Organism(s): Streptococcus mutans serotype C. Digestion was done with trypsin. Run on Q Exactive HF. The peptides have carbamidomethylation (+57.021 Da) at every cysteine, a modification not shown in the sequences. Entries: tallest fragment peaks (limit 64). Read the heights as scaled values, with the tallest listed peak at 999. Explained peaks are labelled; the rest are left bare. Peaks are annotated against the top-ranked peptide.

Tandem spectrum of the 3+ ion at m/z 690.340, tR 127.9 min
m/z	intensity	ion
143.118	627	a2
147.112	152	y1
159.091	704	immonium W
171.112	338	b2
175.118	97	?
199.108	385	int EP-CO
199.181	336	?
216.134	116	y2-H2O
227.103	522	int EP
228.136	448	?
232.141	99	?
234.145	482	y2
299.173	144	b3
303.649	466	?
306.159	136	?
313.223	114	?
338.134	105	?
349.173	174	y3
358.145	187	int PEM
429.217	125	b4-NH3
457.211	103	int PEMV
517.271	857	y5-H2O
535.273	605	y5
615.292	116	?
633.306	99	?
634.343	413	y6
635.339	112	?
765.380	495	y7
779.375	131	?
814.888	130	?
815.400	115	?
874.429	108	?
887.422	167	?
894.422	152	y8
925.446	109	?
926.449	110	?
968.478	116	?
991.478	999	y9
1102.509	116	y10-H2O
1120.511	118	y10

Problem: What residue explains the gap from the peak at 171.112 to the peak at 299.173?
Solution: The residue mass of glutamine (Q) is 128.059, which matches the gap of 128.061.

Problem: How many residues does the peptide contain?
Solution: Residue count: 18.

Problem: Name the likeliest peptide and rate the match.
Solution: GLQFGLWFEPEMVSVDSK [high]

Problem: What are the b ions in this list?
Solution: b2 and b3.